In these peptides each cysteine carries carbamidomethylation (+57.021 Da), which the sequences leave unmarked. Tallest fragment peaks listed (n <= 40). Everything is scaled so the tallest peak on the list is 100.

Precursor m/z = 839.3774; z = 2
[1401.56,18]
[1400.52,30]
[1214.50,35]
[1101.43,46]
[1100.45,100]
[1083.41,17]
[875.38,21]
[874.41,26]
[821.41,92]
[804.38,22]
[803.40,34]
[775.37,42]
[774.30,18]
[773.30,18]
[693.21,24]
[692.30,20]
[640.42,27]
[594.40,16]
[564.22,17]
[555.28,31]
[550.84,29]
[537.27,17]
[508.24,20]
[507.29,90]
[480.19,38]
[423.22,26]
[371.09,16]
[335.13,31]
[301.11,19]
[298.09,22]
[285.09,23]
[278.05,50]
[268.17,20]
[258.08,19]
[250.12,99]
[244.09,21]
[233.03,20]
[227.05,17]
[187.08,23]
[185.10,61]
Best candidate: NYGENPEAYNEELK(+8.01) - 99%
Modifications: a heavy SILAC label on K14 | Formula: C66[13C]6H104N16[15N]2O28 | Calculated monoisotopic mass: 1676.7409 Da | Protein's organism: Homo sapiens | Residues whose order the peaks leave open: N1-Y2, P6-E7, N10-E12, L13-K14
Matched peaks:
[1401.56,18] (y12 13C)
[1400.52,30] (y12)
[1214.50,35] (y10)
[1101.43,46] (y9 13C)
[1100.45,100] (y9)
[1083.41,17] (y9-NH3)
[875.38,21] (n/a)
[874.41,26] (y7)
[821.41,92] (n/a)
[804.38,22] (n/a)
[803.40,34] (y6)
[775.37,42] (n/a)
[774.30,18] (n/a)
[773.30,18] (y13-H2O 2+)
[693.21,24] (n/a)
[692.30,20] (n/a)
[640.42,27] (y5)
[594.40,16] (n/a)
[564.22,17] (n/a)
[555.28,31] (n/a)
[550.84,29] (y9 2+)
[537.27,17] (n/a)
[508.24,20] (n/a)
[507.29,90] (n/a)
[480.19,38] (n/a)
[423.22,26] (n/a)
[371.09,16] (n/a)
[335.13,31] (b3)
[301.11,19] (n/a)
[298.09,22] (n/a)
[285.09,23] (n/a)
[278.05,50] (b2)
[268.17,20] (y2)
[258.08,19] (n/a)
[250.12,99] (a2)
[244.09,21] (n/a)
[233.03,20] (n/a)
[227.05,17] (n/a)
[187.08,23] (n/a)
[185.10,61] (n/a)

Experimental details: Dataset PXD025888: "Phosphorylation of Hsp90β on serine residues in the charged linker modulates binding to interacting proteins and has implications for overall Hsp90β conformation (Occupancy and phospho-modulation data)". Sample species: Homo sapiens. Note that the instrument was Orbitrap Fusion. The fragment scans are low resolution (about ±0.5 m/z).